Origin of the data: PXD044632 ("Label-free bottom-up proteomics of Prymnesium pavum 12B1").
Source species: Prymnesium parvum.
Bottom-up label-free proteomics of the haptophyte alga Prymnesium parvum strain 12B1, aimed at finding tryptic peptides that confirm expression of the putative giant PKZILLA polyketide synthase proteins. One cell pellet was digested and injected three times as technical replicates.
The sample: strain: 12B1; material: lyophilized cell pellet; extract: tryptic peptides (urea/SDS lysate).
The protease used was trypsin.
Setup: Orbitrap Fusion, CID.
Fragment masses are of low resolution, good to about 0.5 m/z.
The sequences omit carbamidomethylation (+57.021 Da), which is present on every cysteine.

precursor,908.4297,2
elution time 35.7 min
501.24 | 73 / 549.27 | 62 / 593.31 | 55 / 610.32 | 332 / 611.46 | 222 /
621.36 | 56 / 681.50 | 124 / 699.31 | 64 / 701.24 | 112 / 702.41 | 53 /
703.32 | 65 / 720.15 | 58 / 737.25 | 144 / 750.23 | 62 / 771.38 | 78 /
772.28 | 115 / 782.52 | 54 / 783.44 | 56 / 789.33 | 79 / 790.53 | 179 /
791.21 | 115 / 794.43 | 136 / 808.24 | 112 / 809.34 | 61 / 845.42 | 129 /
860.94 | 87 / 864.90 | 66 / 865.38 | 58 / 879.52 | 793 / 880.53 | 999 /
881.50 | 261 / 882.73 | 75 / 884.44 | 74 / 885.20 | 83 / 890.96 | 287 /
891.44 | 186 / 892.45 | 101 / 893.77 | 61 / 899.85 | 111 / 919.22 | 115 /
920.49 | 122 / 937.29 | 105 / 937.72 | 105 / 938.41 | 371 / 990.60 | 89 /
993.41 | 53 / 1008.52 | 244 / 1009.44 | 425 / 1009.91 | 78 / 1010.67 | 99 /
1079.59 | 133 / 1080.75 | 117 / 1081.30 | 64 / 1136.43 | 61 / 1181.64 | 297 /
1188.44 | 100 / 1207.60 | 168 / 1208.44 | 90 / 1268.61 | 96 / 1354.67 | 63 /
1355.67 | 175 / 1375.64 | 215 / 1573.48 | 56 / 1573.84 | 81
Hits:
  SSATDSSTAEPTAPAPTPK (prob. 99%)
Modifications: none
Chemical formula: C75H122N20O32
Calculated mass: 1814.8534 Da
Matched intensity: 27%
Cleavages seen: 9 of 18
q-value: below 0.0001
Source protein: Alpha,alpha-trehalose-phosphate synthase (UDP-forming) (AB1Y20_012486, A0AB34IKU1)
Residues: 280-298
Organism: Prymnesium parvum
Observed mass: 1814.845 Da
Stretches of unproven order: S2-D5, S7-T8, P14-K19
Ion assignments: 549.27 [b6] | 593.31 [y6-NH3] | 610.32 [y6] | 681.50 [y7] | 737.25 [b8] | 782.52 [y8] | 808.24 [b9] | 809.34 [b9 isotope] | 864.90 [y18++] | 879.52 [y9] | 937.29 [b10] | 990.60 [y10-H2O] | 1008.52 [y10] | 1079.59 [y11] | 1188.44 [b13-H2O] | 1354.67 [y14]